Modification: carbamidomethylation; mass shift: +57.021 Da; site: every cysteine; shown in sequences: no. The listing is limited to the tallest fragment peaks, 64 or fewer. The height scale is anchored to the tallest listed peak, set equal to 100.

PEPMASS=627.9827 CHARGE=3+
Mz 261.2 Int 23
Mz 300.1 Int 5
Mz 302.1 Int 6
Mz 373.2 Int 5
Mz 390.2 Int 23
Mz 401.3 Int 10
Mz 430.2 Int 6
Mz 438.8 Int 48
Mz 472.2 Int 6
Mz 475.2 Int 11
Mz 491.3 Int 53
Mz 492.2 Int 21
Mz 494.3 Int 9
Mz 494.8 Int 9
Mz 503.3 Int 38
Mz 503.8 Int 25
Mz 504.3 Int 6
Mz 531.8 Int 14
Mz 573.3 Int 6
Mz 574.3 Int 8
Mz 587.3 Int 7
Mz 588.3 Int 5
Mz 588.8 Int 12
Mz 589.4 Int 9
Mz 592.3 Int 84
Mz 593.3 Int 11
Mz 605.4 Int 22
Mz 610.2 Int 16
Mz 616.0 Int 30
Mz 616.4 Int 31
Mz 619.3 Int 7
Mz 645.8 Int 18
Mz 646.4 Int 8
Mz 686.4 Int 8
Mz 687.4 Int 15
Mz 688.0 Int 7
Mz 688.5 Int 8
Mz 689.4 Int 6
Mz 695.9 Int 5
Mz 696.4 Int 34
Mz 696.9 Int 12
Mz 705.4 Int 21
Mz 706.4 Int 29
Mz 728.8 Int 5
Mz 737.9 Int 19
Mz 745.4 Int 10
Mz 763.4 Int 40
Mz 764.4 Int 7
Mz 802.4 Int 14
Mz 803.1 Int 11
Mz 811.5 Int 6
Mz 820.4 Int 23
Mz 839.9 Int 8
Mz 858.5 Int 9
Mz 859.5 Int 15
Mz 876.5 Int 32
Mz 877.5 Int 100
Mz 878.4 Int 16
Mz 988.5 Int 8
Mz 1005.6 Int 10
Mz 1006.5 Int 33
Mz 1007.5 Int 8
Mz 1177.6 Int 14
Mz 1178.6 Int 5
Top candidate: QTYVLTGIEGDLTTEGGK
Est. probability: 99%
Intensity explained: 72% | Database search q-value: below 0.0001 | Residues whose order the peaks leave open: Q1-V4, G17-K18
Explained peaks: 261.2: y3; 373.2: y4-17; 390.2: y4; 438.8: b8^2+ or y9^2+; 475.2: b4-17; 491.3: y5; 494.3: b9-18^2+; 503.3: b9^2+; 531.8: b10^2+; 574.3: y6-18; 587.3: b5-18; 588.8: y12^2+; 589.4: b11^2+; 592.3: y6; 593.3: y6 isotope; 605.4: b5; 645.8: b12^2+; 695.9: y14^2+; 705.4: y7; 706.4: b6; 737.9: b14-18^2+; 745.4: y15^2+ or b7-18; 763.4: b7; 764.4: b7 isotope; 802.4: y8-18 or b15-18^2+; 811.5: b15^2+; 820.4: y8; 839.9: b16^2+; 858.5: b8-18; 859.5: b8-17 or b17-18^2+; 876.5: b8; 877.5: y9 or y17^2+; 988.5: y10-18 or b9-17; 1005.6: b9; 1006.5: y10; 1007.5: y10 isotope; 1177.6: b11; 1178.6: b11 isotope

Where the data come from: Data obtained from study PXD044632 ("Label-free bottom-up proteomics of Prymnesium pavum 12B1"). Sample source (organism): Prymnesium parvum. Conditions of this sample: strain: 12B1; material: lyophilized cell pellet; extract: tryptic peptides (urea/SDS lysate). Proteolysis was carried out with trypsin. Tandem mass spectra were obtained on Orbitrap Fusion by means of CID fragmentation. Expect fragment mass errors of up to 0.5 m/z.